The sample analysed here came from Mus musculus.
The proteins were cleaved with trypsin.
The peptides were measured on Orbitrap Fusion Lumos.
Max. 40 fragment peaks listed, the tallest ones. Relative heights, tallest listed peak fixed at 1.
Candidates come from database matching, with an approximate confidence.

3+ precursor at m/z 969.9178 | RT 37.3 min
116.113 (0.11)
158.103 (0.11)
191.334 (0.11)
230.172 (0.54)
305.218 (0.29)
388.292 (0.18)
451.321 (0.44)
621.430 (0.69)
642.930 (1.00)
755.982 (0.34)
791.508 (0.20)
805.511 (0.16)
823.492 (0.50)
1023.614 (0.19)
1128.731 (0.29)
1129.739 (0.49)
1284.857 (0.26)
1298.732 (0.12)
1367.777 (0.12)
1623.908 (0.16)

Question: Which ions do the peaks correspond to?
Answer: y1 +K[+304.2071] 451.321; y3 +GL 621.430; y5 +SD 823.492; y7 +TV 1023.614; y9 +FQ 1298.732; y12 +PEV 1623.908; b3 +[+304.2071]-K[+304.2071]K[+304.2071]D 1284.857; b3++ 642.930; b5++ +PE 755.982; b6++ +V 805.511; tag ion 305.218

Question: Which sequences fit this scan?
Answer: [+304.2071]-K[+304.2071]K[+304.2071]DPEVFQTVSDGLK[+304.2071]
Certainty: 0.99

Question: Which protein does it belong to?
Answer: EH domain-containing protein 3 (Ehd3, Q9QXY6), residues 12 to 26.

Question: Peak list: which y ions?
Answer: y1, y3, y5, y7, y9 and y12.

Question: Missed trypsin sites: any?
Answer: 2, after K1 and K2.